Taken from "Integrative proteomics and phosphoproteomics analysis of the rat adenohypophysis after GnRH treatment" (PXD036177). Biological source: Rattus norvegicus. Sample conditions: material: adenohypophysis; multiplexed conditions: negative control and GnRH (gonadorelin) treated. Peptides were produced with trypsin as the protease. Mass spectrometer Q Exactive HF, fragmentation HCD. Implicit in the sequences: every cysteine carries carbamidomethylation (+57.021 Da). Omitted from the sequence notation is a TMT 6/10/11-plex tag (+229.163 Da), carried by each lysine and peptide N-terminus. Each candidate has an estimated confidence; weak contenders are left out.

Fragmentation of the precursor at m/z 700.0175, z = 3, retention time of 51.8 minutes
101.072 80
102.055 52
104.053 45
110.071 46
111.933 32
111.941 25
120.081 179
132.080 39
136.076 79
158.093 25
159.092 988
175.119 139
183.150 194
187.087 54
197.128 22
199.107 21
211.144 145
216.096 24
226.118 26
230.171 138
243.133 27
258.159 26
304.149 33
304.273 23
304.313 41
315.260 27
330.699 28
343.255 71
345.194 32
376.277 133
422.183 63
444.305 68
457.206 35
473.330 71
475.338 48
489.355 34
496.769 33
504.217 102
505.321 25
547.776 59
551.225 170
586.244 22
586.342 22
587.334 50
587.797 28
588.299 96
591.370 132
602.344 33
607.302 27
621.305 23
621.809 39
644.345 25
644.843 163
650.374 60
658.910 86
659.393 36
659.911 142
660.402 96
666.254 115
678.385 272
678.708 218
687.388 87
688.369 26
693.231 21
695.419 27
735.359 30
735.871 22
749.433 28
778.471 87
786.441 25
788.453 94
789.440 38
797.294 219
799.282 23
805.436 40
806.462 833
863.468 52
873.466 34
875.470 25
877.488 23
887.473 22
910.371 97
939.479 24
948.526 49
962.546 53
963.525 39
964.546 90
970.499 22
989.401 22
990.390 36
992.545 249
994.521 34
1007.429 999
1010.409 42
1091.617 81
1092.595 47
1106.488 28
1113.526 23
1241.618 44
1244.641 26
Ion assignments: 175.119: y1 +R, 422.183: y3 +SC, 551.225: y4 +E, 666.254: y5 +D, 797.294: y6 +M, 910.371: y7 +L, 1007.429: y8 +P, 504.217: y8++, 1106.488: y9 +V, 343.255: b1 +I, 444.305: b2 +T, 591.370: b3 +F, 806.462: b5 +SQ, 992.545: b6 +W, 1091.617: b7 +V, 158.093: y1-NH3, 990.390: y8-NH3, 660.402: b4-H2O, 788.453: b5-H2O, 789.440: b5-NH3, 315.260: a1, 778.471: a5, 964.546: a6, 183.150: PL-CO internal, 197.128: VP internal, 211.144: PL internal, 216.096: SQ internal, 101.072: Imm-Q, 102.055: Imm-E, 104.053: Imm-M, 120.081: Imm-F, 159.092: Imm-W, 230.171: whole tag
Sequences that fit:
1) ITFSQWVPLMDESCR (0.99)
Modifications: only the fixed ones
Chemical formula: C90[13C]4H145N22[15N]O27S2
Bond coverage: 12 of 14
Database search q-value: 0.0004
Source protein: Bifunctional epoxide hydrolase 2 (Ephx2, P80299)
Protein's organism: Rattus norvegicus
Order taken from the database: S4-Q5, S13-C14